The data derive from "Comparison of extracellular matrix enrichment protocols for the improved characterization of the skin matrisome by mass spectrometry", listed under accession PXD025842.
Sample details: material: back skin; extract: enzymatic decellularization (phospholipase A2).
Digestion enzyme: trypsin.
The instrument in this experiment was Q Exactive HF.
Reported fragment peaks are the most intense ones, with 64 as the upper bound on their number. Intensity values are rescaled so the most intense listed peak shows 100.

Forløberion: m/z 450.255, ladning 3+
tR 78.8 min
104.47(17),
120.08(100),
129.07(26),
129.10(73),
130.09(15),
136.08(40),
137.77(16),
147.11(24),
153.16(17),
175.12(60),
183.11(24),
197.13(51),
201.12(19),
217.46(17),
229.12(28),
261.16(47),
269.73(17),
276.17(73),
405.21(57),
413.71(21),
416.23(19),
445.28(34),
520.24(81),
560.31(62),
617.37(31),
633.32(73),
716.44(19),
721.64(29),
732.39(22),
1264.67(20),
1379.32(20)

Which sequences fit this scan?
KLDFIVLN[Deamidated]ETR (confidence 99%)

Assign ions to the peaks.
175.12: y1
276.17: y2
405.21: y3
520.24: y4
633.32: y5
732.39: y6
617.37: b5
716.44: b6
201.12: internal LD-CO
229.12: internal LD
120.08: immonium F